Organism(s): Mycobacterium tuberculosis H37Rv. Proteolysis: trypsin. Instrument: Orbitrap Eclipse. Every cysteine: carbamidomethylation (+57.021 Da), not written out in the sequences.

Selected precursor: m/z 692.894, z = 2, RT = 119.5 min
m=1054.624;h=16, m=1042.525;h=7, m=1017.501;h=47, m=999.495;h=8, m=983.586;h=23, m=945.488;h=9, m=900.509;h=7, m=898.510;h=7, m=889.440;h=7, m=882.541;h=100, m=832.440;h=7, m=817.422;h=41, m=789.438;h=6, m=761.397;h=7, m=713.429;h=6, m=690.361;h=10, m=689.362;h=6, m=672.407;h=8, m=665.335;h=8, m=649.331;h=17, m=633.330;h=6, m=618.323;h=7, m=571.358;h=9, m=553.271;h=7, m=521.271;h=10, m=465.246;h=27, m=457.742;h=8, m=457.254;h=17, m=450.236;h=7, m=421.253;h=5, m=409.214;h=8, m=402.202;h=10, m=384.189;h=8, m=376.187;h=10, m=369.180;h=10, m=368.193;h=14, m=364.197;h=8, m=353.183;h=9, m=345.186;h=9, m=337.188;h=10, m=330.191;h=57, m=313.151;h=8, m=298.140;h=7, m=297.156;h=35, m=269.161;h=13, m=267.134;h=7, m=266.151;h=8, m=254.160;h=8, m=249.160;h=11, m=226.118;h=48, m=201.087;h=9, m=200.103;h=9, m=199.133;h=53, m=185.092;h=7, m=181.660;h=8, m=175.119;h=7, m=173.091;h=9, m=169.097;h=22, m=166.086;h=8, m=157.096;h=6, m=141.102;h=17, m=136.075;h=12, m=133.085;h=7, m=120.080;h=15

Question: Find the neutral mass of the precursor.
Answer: 1383.773 Da [(m/z − 1.00728) × 2].

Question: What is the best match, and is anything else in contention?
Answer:
1. TTQATPLTPVISR - 0.99

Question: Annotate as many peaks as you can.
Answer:
175.12: y1
185.09: b2-H2O
313.15: b3-H2O
384.19: b4-H2O
402.20: b4
571.36: y5
672.41: y6
882.54: y8
983.59: y9
1054.62: y10

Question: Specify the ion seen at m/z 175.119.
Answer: The annotation at m/z 175.119 is y1, which stands for the last residue (R), charge 1+.

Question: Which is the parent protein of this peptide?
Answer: NADH-quinone oxidoreductase subunit F (nuoF, P9WIV7), residues 2 to 14.

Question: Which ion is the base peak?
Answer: m/z 882.541: y8, the last 8 residues (PLTPVISR), charge 1+.